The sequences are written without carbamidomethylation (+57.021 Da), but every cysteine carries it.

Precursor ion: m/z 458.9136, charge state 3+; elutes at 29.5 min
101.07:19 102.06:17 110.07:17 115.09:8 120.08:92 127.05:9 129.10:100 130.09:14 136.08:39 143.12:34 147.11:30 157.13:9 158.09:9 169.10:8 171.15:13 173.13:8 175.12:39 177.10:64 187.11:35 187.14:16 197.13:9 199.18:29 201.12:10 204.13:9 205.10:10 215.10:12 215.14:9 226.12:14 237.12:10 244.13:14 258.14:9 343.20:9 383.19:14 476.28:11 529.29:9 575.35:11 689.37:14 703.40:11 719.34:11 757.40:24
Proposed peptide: GFVDKAPADVVEK
Match probability: 0.90
PTMs: none | Mass error: -0.1 ppm | Observed mass: 1373.719 Da | Order not fixed by the main ion series: G1-F2, V3-A6, P7-E12
Explained peaks: 102.06: immonium E; 120.08: immonium F; 129.10: y1-18; 130.09: y1-17; 147.11: y1; 177.10: a2; 205.10: b2; 258.14: y2-18; 383.19: int PADV; 757.40: y7

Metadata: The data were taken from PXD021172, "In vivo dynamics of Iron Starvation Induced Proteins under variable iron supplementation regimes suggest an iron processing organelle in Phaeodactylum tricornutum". Species of origin: Phaeodactylum tricornutum. Experimental condition: material: cells. Proteolysis: trypsin. Spectra were acquired on Q Exactive Plus.